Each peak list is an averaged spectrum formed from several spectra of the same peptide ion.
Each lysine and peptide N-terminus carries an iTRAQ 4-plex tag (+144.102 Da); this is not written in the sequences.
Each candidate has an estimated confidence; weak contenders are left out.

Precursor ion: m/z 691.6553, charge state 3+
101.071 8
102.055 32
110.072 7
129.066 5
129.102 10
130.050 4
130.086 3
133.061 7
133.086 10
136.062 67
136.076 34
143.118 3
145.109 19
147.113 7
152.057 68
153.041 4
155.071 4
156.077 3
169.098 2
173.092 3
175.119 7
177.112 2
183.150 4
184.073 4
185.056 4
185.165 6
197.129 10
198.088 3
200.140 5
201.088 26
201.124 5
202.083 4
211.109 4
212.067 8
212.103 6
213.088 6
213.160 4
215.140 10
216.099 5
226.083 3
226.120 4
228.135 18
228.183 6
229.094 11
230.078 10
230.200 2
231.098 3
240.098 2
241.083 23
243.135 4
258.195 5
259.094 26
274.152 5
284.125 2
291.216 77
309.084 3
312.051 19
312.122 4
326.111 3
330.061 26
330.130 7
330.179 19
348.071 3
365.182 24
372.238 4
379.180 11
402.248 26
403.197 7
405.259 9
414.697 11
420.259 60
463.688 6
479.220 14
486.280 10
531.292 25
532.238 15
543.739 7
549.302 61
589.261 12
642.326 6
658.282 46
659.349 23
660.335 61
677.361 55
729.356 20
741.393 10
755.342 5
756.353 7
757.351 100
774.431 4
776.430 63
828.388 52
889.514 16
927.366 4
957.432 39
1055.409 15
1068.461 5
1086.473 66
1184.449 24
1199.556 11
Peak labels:
b6-H3PO4	757.351
y1	291.216
b9-H3PO4	1086.473
y5	776.430
y3	549.302
y4-NH3	660.335
y2	420.259
y4	677.361
b7-H3PO4	828.388
b5-H3PO4	658.282
b8-H3PO4	957.432
E immonium	102.055
y2-H2O	402.248
internal EE	259.094
internal AE	201.088
y3-H2O	531.292
b9	1184.449
internal EE-H2O	241.083
y4-H2O	659.349
y4-H2O^2+	330.179
intact tag	145.109
internal VQ	228.135
y6	889.514
b3	532.238
b8	1055.409
b4	589.261
b10-H3PO4	1199.556
internal EI-CO	215.140
Q immonium	101.071
internal AEE	330.130
b2	403.197
internal IV-CO	185.165
internal VQ-CO	200.140
b1	274.152
internal EI	243.135
internal IV	213.160
internal AEE-H2O	312.122
internal AE-CO	173.092
internal EE-CO	231.098
Possible peptides:
- EEEGS(ph)VAEEIVQEEK (confident)
Molecular formula: C78[13C]6H138N19[15N]2O37P
Monoisotopic mass: 2071.9442 Da
Matched intensity: 66%
Backbone bonds with an ion: 11 of 14
Residues whose order the peaks leave open: S5-E8

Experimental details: The sample was taken from Plasmodium falciparum. Fragmentation by HCD.